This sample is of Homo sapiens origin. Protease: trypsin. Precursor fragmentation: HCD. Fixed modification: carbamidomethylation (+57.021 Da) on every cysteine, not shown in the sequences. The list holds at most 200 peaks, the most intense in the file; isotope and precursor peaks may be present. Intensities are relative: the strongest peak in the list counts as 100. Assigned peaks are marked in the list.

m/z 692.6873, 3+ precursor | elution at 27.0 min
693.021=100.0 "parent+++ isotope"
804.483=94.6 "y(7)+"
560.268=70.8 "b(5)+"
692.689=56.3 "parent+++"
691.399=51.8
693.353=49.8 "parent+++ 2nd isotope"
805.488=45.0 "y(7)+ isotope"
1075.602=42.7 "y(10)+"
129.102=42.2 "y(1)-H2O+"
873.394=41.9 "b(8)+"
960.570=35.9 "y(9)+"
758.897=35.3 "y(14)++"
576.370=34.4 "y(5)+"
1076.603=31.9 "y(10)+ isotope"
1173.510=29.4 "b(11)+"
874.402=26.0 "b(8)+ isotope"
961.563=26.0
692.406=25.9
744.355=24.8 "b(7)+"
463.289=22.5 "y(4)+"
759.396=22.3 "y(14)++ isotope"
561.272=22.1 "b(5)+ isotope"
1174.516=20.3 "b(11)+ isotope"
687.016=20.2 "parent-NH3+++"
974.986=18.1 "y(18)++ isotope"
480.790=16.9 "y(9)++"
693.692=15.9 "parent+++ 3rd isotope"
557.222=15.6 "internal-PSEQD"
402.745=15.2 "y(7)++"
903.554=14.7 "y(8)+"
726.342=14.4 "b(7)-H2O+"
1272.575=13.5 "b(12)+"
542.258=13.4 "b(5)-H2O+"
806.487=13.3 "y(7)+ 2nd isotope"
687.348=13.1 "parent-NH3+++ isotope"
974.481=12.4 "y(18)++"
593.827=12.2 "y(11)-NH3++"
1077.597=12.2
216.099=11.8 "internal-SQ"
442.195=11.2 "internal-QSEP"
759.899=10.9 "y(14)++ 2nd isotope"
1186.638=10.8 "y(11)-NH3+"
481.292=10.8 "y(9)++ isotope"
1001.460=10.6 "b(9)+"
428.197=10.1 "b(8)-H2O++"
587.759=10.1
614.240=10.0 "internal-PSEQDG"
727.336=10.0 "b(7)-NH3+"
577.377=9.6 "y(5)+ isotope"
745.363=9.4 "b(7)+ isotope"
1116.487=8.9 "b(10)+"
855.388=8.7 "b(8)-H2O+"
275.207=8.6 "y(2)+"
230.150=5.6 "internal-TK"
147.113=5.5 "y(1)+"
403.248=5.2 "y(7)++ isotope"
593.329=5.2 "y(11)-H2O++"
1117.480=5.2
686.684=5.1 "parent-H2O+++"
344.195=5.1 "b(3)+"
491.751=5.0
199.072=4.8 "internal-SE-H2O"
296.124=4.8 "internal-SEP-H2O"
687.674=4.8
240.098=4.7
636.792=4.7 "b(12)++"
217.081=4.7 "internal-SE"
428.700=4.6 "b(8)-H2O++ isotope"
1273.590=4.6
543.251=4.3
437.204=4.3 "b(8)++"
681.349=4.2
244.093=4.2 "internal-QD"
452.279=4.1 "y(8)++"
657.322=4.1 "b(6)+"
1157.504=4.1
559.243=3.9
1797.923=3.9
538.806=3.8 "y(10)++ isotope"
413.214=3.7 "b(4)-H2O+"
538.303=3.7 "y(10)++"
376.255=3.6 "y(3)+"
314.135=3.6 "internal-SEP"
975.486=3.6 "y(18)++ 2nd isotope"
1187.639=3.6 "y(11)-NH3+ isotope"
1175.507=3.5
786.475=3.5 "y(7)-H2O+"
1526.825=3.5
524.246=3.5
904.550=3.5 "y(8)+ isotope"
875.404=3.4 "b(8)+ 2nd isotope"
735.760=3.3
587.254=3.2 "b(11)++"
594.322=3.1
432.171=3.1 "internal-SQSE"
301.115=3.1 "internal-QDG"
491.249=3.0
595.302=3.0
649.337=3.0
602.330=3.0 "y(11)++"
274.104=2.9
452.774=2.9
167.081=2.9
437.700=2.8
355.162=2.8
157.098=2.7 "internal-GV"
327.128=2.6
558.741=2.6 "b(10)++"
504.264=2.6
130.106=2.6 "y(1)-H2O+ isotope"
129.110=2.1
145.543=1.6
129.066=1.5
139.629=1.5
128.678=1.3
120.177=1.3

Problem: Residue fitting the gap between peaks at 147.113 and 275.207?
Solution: It works out to 128.094, which fits lysine (K) (residue mass 128.095).

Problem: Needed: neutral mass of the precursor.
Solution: Neutral mass = 3 × (m/z − 1.00728) = 2075.040 Da.

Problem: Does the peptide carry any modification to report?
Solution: None to report.

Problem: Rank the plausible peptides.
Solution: KSQSEPSEQDGVLDLSTKK - 99%